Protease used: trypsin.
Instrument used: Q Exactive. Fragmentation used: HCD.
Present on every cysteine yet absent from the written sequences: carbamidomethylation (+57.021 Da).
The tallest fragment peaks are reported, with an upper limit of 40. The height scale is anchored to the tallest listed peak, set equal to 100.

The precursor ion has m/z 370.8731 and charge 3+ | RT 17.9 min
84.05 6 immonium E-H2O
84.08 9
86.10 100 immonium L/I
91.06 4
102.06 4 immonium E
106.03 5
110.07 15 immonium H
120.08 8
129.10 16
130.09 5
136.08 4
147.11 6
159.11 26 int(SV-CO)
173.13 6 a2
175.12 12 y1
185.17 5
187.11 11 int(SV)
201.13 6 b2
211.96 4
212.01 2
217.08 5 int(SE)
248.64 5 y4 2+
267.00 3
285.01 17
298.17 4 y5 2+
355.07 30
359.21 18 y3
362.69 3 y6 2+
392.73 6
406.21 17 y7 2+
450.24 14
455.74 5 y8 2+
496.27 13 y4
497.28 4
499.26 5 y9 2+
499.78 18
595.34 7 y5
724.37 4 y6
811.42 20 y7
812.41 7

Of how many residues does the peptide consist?
Number of residues: 10.

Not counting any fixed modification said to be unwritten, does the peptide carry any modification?
None.

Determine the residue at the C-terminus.
Arginine (R)

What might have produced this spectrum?
ISVSEVHPSR
Match probability: 99%

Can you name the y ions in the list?
y1, y3, y4, y5, y6, y7, y8 and y9.

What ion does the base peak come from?
m/z 86.10 is labelled immonium L/I, which refers to the immonium ion of leucine or isoleucine.

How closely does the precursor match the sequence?
Expected m/z 370.8683; deviation +13.1 ppm.

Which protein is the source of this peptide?
Signal transducer and activator of transcription 1-alpha/beta (STAT1, P42224), residues 707 to 716.